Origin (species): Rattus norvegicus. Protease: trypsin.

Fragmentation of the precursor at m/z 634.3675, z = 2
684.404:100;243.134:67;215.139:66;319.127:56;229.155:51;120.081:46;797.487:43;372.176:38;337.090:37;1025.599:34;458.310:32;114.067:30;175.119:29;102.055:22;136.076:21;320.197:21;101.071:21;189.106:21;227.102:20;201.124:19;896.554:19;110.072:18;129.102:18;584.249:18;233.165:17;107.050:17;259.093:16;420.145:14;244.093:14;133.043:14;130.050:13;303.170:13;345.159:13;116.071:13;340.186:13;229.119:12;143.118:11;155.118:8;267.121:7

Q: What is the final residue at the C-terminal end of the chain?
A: Arginine, symbol R.

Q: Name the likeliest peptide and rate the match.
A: LEEVLPELGIR
How sure: 0.99

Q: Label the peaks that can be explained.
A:
| m/z | ion |
|---|---|
| 102.06 | immonium E |
| 175.12 | y1 |
| 201.12 | int(EV-CO) |
| 215.14 | a2 |
| 227.10 | int(PE) |
| 229.12 | int(EV) |
| 243.13 | b2 |
| 259.09 | int(EE) |
| 340.19 | int(LPE) |
| 372.18 | b3 |
| 458.31 | y4 |
| 684.40 | y6 |
| 797.49 | y7 |
| 896.55 | y8 |
| 1025.60 | y9 |

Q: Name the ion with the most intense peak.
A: Ion: y6. m/z: 684.404. Corresponds to the last 6 residues (PELGIR), charge 1+.